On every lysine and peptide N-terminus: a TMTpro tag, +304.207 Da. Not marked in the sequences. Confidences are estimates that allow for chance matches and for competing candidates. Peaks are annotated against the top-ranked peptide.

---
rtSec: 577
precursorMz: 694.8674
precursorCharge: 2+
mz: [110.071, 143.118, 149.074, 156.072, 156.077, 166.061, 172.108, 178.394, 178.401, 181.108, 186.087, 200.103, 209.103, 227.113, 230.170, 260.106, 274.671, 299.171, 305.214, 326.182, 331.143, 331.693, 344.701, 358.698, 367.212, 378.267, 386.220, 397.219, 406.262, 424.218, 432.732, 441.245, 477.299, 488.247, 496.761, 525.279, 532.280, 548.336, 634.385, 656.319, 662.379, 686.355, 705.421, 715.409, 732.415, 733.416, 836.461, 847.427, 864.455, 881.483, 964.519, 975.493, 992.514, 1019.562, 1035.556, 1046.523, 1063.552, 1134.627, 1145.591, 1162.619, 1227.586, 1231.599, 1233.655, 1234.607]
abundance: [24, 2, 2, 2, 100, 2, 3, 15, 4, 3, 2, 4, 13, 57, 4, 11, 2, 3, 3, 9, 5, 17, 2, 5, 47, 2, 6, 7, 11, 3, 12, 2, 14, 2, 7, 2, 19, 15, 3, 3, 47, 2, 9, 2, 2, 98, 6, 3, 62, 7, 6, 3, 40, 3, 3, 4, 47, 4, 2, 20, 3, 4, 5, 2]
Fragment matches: imm. H 110.071, y1 156.077, QA-28 internal 172.108, AN internal 186.087, QA internal 200.103, y2-18 209.103, y2 227.113, MQ internal 260.106, QAV internal 299.171, cleaved tag 305.214, y3 326.182, AMQ internal 331.143, a1 378.267, y4 397.219, b1 406.262, b2 477.299, y5 525.279, b3 548.336, a4 634.385, y6 656.319, b4 662.379, prec-17^2 686.355, a5 705.421, b5-18 715.409, b5 733.416, a6 836.461, b6-17 847.427, b6 864.455, a7 964.519, b7-17 975.493, b7 992.514, a8 1035.556, b8-17 1046.523, b8 1063.552, a9 1134.627, b9-17 1145.591, b9 1162.619, b10 1233.655
Suggested sequence: TAANAMQAVAH
Reliability: 99%
Mods: only the fixed ones | Molecular formula: C52[13C]7H98N16[15N]2O18S | Theoretical neutral mass: 1387.7203 Da | Matched intensity: 79% | Bonds covered: 10 of 10 | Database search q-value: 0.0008 | Source protein: Elongation factor 3A (YEF3, P16521) | Position in protein: 63-73 | Species: Saccharomyces cerevisiae | Precursor neutral mass: 1387.720 Da | Specificity: one end was not made by the enzyme | Order not fixed by the main ion series: none

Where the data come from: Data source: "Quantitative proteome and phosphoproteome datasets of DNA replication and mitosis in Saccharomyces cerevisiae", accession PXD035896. The sample is from Saccharomyces cerevisiae. The study profiles proteome and phosphoproteome changes during S-phase progression and mitotic arrest in budding yeast. Triplicate cultures were synchronized in G1 with alpha factor and released into fresh medium (harvested at 30 and 40 min, early and late S-phase) or into nocodazole (harvested at 90 min, mitotic arrest). Samples were multiplexed with TMT isobaric tags. Sample details: strain: W303; material: cells; genotype: wild type; medium: YEPD (yeast extract, peptone, glucose); method: TMT isobaric labelling. Digest: trypsin. For these spectra the fragmentation method was HCD.